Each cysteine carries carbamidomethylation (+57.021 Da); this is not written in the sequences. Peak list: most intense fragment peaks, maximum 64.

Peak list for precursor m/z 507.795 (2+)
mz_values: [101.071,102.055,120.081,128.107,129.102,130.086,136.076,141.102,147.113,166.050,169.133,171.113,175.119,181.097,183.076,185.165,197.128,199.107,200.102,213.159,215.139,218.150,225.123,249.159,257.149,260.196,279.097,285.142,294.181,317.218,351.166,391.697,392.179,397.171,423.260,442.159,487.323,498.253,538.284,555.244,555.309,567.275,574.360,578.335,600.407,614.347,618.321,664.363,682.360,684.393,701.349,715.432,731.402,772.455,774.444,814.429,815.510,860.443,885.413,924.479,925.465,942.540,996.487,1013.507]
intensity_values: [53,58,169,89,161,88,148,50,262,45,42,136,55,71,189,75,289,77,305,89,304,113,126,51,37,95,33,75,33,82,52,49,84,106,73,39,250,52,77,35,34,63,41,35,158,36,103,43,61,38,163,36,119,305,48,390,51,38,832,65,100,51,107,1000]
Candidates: {"ELGDLGLVAK": "high"}
Mods: none
Theoretical neutral mass: 1013.5757 Da
Bond coverage: 7 of 9
Peaks accounted for:
| m/z | ion |
|---|---|
| 772.455 | y8 |
| 215.139 | a2 |
| 147.113 | y1 |
| 487.323 | y5 |
| 129.102 | y1-H2O |
| 600.407 | y6 |
| 225.123 | b2-H2O |
| 218.150 | y2 |
| 397.171 | b4-H2O |
| 130.086 | y1-NH3 |
| 317.218 | y3 |
| 567.275 | b6-H2O |
| 102.055 | a1 |
| 715.432 | y7 |

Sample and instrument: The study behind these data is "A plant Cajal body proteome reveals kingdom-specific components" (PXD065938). Species: Nicotiana benthamiana. Conditions of this sample: material: leaf nuclear fractions and isolated Cajal bodies; extract: fluorescence-activated sorted nuclei and particles, crosslink reversed; method: label-free, Orbitrap Exploris 480, top20 HCD; pooled peak list. The protease used was trypsin. Note that fragments of known charge are reported as if singly charged.